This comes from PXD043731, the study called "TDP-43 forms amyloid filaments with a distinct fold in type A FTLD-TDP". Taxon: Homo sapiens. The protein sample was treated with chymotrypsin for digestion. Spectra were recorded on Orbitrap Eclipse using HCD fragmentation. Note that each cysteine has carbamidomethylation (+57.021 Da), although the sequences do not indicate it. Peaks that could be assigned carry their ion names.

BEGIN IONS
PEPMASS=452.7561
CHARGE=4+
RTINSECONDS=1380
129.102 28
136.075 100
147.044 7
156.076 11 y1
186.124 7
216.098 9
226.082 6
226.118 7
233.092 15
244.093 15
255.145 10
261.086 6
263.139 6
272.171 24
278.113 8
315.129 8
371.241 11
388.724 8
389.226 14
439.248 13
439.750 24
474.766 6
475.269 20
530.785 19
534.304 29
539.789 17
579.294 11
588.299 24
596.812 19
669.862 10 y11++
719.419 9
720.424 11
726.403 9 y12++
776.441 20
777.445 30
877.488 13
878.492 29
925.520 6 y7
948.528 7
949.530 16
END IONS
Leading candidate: IDKIAENVEEVKRKH
Reliability: probable, 90%
PTMs: none
Precursor error: +0.1 ppm
Backbone bonds with an ion: 4 of 14
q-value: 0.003
Protein match: Syntaxin-1A (STX1A, Q16623)
Position in protein: 44-58